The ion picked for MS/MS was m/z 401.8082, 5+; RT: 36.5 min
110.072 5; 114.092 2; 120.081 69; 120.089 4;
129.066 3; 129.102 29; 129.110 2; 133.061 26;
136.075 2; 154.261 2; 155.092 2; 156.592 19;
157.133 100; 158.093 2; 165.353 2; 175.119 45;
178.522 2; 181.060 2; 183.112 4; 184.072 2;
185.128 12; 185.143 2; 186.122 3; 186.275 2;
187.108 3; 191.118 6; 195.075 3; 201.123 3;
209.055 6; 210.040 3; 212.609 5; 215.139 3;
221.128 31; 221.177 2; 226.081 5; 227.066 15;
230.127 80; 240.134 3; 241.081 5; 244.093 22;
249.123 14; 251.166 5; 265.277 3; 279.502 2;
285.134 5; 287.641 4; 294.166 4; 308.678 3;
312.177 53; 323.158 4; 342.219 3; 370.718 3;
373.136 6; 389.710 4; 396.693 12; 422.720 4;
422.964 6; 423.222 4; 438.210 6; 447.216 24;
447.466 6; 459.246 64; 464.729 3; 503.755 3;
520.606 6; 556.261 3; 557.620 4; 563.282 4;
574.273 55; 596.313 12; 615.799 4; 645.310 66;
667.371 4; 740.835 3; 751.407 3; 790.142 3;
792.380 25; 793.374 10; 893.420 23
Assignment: AIDQEEKGKITFADFHR
How sure: near certain
PTMs: none; Elemental formula: C89H137N25O28; Calculated mass: 2004.0065 Da; Mass error: -0.9 ppm; Matched intensity: 77%; Protein's organism: Homo sapiens; Order not fixed by the main ion series: A1-I2, D3-K7, G8-K9
Ions assigned:
110.07,H immonium
120.08,F immonium
156.59,y2^2
157.13,a2
158.09,y1-NH3
175.12,y1
185.13,b2
186.12,internal KG
215.14,internal IT
221.13,internal TF-CO
230.13,y3^2
244.09,internal DQ
249.12,internal TF
285.13,internal FH
287.64,y4^2
294.17,y2-H2O
312.18,y2
323.16,y5^2
373.14,internal DQE
396.69,y6^2
438.21,y7-H2O^2
447.22,y7^2
459.25,y3
503.76,y8^2
556.26,y4-H2O
574.27,y4
596.31,y10^2
645.31,y5
792.38,y6
893.42,y7

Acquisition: Derived from Homo sapiens. The digest was prepared with trypsin. The technique used to fragment the peptides was HCD.